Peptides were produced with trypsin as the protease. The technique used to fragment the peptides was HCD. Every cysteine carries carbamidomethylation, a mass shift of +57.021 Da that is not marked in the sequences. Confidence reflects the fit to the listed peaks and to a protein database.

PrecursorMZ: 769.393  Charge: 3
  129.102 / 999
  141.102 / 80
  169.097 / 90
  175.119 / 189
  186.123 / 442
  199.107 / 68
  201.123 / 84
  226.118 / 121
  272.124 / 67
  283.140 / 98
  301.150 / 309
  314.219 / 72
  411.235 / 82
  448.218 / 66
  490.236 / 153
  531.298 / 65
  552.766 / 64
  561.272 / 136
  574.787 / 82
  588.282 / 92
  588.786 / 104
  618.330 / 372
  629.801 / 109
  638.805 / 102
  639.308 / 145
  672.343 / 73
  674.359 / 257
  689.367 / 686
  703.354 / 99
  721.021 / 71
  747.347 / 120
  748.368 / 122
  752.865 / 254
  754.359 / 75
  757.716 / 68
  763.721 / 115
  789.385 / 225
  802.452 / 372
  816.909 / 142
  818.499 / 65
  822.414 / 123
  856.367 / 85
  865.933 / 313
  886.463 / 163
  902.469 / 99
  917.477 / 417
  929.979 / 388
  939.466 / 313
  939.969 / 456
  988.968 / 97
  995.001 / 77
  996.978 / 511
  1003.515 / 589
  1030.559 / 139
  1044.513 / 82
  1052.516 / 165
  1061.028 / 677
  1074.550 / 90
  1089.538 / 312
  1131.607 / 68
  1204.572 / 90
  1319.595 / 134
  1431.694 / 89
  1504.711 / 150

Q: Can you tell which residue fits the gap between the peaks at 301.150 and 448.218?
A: The distance between the peaks is 147.068, which fits the residue mass of phenylalanine (F), 147.068.

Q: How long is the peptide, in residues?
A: Number of residues: 21.

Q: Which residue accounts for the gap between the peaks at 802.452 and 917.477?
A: With a residue mass of 115.027, aspartate (D) matches the gap of 115.025.

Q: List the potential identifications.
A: {"GKDFSGRPQMATLDIASNNRK": "high"}

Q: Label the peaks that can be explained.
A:
y1-H2O 129.102
y6 689.367
y19++ 1061.028
y18++ 1003.515
b2 186.123
y8 917.477
y17++ 929.979
y5 618.330
y7 802.452
b3 301.150
b14++ 752.865
y19-NH3++ 1052.516
y16++ 886.463
b14 1504.711
b12++ isotope 639.308
y9 1030.559
b7 748.368
PQ internal 226.118
p-NH3+++ 763.721
b12-H2O++ 629.801
b11++ isotope 588.786
b12++ 638.805
b3-H2O 283.140
b11++ 588.282
b2-NH3 169.097
y18-NH3++ 995.001
y6-NH3 672.343
y10 1131.607
b4 448.218
y4 531.298
b10++ 552.766